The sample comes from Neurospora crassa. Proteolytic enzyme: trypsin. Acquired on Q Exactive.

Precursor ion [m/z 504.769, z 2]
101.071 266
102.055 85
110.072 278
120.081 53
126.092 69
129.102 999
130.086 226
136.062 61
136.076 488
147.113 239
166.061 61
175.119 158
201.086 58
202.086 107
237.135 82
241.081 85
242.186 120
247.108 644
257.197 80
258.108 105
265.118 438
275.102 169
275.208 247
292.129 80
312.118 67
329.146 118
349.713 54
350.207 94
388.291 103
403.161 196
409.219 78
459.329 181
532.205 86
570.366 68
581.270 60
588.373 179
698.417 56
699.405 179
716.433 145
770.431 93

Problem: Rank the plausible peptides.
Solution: EYQEALKK
ID confidence: 99%

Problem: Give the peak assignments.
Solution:
immonium Q: 101.071
a1: 102.055
y1-H2O: 129.102
y1-NH3: 130.086
immonium Y: 136.076
y1: 147.113
internal EA: 201.086
internal LK: 242.186
y2-H2O: 257.197
internal QE: 258.108
a2: 265.118
b2-H2O: 275.102
y2: 275.208
internal YQ: 292.129
internal QEA: 329.146
y6-H2O++: 349.713
y6-NH3++: 350.207
y3: 388.291
b3-H2O: 403.161
y4: 459.329
b4-H2O: 532.205
y5-H2O: 570.366
y5: 588.373
y6-H2O: 698.417
y6-NH3: 699.405
y6: 716.433

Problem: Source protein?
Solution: Nuclear segregation protein (NCU05304, Q7S8Z6), residues 35 to 42.

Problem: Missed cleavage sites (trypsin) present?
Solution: 1, after K7.